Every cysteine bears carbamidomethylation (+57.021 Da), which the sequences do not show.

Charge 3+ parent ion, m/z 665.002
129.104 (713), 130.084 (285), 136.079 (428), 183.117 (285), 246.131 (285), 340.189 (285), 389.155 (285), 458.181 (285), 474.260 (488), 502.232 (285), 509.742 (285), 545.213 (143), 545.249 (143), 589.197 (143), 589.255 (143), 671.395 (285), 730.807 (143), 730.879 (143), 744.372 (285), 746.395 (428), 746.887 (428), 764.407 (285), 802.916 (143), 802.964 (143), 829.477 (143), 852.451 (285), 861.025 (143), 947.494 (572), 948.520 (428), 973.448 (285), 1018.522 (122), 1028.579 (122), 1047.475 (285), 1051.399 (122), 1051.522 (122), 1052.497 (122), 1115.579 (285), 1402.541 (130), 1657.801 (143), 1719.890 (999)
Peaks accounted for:
| m/z | ion |
|---|---|
| 1719.890 | y15 |
| 474.260 | y8(2+) |
| 746.395 | y13(2+) |
| 130.084 | y1-NH3 |
| 246.131 | a2 |
| 340.189 | int. PEI |
| 389.155 | b3 |
| 502.232 | b4 |
| 589.255 | b5 |
| 802.916 | y14(2+) |
Candidate sequences:
1) CLDLSAEKEPEIFNSIK [fairly high, 90%]
Mods: only the fixed ones
Cleavages seen: 5 of 16
Residues whose order the peaks leave open: C1-L2, A6-E9, P10-K17

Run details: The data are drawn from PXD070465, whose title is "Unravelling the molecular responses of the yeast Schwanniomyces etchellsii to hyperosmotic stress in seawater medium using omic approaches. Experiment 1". Sample conditions: organism: Schwanniomyces etchellsii; strain: CECT 11406; material: yeast cells. Proteins were cut into peptides with trypsin. Instrument of acquisition: TripleTOF 6600+.